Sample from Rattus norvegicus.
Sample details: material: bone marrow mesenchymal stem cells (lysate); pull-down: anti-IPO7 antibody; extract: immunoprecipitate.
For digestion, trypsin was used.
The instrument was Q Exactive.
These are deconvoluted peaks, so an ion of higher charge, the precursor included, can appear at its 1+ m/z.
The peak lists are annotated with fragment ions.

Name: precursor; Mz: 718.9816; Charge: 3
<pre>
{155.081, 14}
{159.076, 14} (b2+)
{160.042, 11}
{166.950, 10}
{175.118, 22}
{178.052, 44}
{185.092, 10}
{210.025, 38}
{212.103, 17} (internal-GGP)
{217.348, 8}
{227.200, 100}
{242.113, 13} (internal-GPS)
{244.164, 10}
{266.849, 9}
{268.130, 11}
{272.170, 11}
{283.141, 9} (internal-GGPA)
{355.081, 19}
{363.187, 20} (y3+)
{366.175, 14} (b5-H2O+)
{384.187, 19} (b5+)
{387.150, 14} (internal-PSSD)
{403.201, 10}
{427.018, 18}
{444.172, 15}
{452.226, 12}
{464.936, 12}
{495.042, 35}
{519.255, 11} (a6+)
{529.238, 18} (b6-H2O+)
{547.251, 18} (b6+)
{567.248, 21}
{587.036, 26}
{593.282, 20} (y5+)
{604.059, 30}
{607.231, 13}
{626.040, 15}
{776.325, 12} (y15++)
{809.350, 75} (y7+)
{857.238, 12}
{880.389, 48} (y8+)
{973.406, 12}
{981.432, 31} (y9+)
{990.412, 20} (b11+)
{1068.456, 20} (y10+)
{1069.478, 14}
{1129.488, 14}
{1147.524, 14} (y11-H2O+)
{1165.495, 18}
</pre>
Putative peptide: TGGPAYGPSSDPSTASETESEK (prob. 0.99)
Modifications: none | Calculated monoisotopic mass: 2153.9237 Da | Precursor neutral mass: 2153.923 Da | Order taken from the database: T1-G2, G3-A5, P8-D11, S16-E17, T18-E19, S20-K22